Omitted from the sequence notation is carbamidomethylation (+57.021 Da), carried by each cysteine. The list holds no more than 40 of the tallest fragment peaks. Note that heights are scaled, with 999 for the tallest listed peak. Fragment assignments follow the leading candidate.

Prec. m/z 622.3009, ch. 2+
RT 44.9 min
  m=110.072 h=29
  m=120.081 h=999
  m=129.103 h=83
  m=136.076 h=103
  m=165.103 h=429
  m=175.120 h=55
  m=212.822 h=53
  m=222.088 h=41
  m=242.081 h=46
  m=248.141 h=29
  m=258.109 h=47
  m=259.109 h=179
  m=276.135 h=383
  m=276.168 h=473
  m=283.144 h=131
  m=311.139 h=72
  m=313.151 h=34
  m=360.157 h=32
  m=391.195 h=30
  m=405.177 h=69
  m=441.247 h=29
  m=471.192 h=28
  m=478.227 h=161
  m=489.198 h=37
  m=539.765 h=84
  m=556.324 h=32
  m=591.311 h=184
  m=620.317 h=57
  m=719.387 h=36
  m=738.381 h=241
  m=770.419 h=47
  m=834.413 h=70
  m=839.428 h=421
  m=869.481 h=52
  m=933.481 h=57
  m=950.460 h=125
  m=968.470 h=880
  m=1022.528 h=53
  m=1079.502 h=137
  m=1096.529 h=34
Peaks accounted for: 175.120 [y1 +R], 276.168 [y2 +T], 391.195 [y3 +D], 478.227 [y4 +S], 591.311 [y5 +L], 738.381 [y6 +F], 839.428 [y7 +T], 968.470 [y8 +E], 1096.529 [y9 +Q], 276.135 [b2 +FQ], 405.177 [b3 +E], 950.460 [y8-H2O], 1079.502 [y9-NH3], 539.765 [y9-H2O++], 259.109 [b2-NH3], 489.198 [b4-NH3], 248.141 [a2], 258.109 [internal QE], 120.081 [immonium F]
Rank 1: FQETFLSDTR (confidence 0.99)
Mods: none | Molecular formula: C55H82N14O19 | Calculated monoisotopic mass: 1242.5881 Da | Intensity explained: 75% | Backbone bonds with an ion: 9 of 9 | Order not fixed by the main ion series: none

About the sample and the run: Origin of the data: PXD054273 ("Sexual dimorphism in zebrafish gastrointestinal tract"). The sample was prepared from Danio rerio. Recorded for this sample: material: gastrointestinal tract. Proteins were proteolysed with trypsin. Data were collected with HCD fragmentation on Q Exactive HF.